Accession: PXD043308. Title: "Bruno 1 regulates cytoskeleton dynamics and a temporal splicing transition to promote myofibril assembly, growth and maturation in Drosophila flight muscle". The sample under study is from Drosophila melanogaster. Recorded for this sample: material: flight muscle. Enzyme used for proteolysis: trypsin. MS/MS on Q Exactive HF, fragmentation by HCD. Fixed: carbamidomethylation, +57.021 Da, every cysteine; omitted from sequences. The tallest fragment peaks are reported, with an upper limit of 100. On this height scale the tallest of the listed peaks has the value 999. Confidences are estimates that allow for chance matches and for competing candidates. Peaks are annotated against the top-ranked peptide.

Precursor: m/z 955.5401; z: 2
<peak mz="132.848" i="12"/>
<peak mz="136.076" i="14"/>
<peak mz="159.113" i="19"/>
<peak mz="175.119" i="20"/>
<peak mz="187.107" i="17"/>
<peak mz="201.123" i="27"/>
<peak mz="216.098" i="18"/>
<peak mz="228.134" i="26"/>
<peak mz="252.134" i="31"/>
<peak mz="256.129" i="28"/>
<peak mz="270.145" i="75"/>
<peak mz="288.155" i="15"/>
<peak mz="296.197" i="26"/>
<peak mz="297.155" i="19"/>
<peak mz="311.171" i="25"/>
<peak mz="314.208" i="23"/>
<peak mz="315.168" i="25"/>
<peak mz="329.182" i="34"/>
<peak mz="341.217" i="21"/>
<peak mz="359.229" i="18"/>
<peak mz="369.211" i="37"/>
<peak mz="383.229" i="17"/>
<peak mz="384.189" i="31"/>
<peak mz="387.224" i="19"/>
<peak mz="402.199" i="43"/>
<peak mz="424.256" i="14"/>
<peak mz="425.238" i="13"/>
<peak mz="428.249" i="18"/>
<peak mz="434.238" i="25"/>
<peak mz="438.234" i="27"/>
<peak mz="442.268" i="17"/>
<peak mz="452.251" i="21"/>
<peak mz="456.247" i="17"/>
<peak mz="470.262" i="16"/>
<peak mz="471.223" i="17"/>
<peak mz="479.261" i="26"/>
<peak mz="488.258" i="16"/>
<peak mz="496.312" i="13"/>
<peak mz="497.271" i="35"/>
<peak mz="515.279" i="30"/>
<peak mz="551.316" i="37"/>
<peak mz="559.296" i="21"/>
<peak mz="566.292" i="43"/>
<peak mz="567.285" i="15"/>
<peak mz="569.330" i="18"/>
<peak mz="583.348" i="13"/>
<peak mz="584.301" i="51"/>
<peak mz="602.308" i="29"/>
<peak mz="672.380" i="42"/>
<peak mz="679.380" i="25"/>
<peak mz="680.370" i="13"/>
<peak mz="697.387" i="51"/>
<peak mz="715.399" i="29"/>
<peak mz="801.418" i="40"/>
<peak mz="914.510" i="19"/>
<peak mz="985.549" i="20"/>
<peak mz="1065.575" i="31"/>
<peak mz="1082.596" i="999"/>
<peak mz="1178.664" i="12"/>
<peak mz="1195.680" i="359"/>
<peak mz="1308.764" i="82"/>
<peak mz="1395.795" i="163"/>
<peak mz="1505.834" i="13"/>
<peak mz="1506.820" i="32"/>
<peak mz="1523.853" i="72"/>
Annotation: [(159.11, "internal SV-CO"), (175.12, "y1"), (187.11, "internal SV"), (201.12, "b2"), (216.10, "internal QS"), (228.13, "internal VQ"), (270.15, "b3-H2O"), (288.16, "b3"), (296.20, "internal SII-H2O"), (297.16, "internal SVQ-H2O"), (311.17, "internal QSI-H2O"), (314.21, "internal SII"), (315.17, "internal SVQ"), (329.18, "internal QSI"), (359.23, "a4"), (369.21, "b4-H2O"), (387.22, "b4"), (402.20, "internal SSVQ"), (428.25, "internal VQSI"), (442.27, "internal QSII"), (488.26, "y4"), (497.27, "b5-H2O"), (515.28, "b5"), (559.30, "y5"), (584.30, "b6-H2O"), (672.38, "y6"), (697.39, "b7-H2O"), (715.40, "b7"), (801.42, "y7"), (914.51, "y8"), (985.55, "y9"), (1065.58, "y10-NH3"), (1082.60, "y10"), (1178.66, "y11-NH3"), (1195.68, "y11"), (1308.76, "y12"), (1395.80, "y13"), (1505.83, "y14-H2O"), (1506.82, "y14-NH3"), (1523.85, "y14")]
Top hit: ISSVQSIIPALELANAQR
Confidence in the match: 99%
Modified residues: none
Elemental formula: C83H144N24O27
Calculated mass: 1909.0633 Da
Precursor mass error: +1.2 ppm
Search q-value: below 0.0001
Protein's organism: Drosophila melanogaster
Precursor neutral mass: 1909.066 Da
Residues the ladder does not order: I1-S2, N15-Q17